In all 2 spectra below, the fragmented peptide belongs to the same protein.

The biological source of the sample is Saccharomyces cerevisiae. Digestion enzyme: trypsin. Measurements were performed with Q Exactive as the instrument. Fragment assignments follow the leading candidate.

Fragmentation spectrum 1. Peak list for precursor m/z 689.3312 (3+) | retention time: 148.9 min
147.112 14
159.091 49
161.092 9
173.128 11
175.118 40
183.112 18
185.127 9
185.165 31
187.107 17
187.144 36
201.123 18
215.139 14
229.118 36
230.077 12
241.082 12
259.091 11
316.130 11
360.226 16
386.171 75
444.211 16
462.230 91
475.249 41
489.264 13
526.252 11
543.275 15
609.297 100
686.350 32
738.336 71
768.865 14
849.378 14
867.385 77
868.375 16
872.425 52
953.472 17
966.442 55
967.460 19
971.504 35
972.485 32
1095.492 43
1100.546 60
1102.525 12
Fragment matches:
y1 +R	175.118
y4 +GTE	462.230
y5 +F	609.297
y6 +E	738.336
y7 +E	867.385
y8 +V	966.442
y9 +E	1095.492
b5	686.350
b6 +W	872.425
b7 +V	971.504
b8 +E	1100.546
y7-H2O	849.378
b7-H2O	953.472
int. VE-CO	201.123
int. VE	229.118
int. EE-H2O	241.082
int. EE	259.091
int. EW	316.130
imm(W)	159.091
Candidates:
1. KWLEEWVEVEEFGTER - 0.99

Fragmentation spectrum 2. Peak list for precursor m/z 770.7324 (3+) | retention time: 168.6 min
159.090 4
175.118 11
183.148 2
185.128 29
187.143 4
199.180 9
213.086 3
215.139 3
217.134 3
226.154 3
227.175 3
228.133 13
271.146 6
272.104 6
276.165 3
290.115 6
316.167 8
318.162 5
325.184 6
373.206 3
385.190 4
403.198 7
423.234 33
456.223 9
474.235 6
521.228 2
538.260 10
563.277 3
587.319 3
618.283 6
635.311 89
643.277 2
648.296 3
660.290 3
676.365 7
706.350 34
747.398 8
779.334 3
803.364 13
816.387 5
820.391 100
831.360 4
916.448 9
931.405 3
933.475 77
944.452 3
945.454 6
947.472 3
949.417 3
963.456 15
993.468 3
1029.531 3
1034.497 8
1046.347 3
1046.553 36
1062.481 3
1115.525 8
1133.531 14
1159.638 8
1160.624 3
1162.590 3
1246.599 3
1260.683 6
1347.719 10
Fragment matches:
y1 +R	175.118
y2 +T	276.165
y3 +F	423.234
y4 +D	538.260
y5 +P	635.311
y5++	318.162
y6 +A	706.350
y7 +N	820.391
y8 +L	933.475
y9 +I	1046.553
y10 +L	1159.638
y11 +T	1260.683
y12 +S	1347.719
b2 +AI	185.128
b3 +M	316.167
b4 +S	403.198
b5 +A	474.235
b6 +L	587.319
b8 +DN	816.387
b9 +F	963.456
y4-NH3	521.228
y5-NH3	618.283
y7-NH3	803.364
y8-NH3	916.448
y9-NH3	1029.531
b4-H2O	385.190
b5-H2O	456.223
b9-H2O	945.454
b11-H2O	1133.531
b12-H2O	1246.599
int. TL-CO	187.143
int. LI-CO	199.180
int. PD	213.086
int. TL	215.139
int. LI	227.175
int. LN	228.133
int. MSA-H2O	272.104
int. MSA	290.115
Candidates:
1. AIMSALDNFSTLILNAPDFTR - 0.99

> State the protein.
Uridine permease (FUI1, P38196).

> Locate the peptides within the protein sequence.
AIMSALDNFSTLILNAPDFTR (335-355), KWLEEWVEVEEFGTER (605-620).

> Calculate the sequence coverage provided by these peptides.
6% (37 of 639 residues).